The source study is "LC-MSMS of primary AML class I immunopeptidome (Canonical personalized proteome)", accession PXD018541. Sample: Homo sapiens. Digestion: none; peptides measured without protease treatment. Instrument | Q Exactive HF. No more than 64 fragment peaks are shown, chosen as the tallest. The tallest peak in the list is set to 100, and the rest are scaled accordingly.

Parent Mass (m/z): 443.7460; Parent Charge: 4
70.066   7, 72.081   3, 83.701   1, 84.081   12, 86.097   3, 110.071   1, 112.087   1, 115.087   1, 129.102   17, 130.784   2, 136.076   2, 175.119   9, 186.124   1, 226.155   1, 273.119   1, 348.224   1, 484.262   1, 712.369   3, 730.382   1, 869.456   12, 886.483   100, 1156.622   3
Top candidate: NQFLVQRGIHDAFVK (0.55)
Annotation: b6 (730.382), b7 (886.483), y1-H2O (129.102), b6-H2O (712.369), b7-NH3 (869.456), imm V (72.081), imm K-NH3 (84.081), imm L/I (86.097), imm H (110.071), imm R-NH3 (112.087)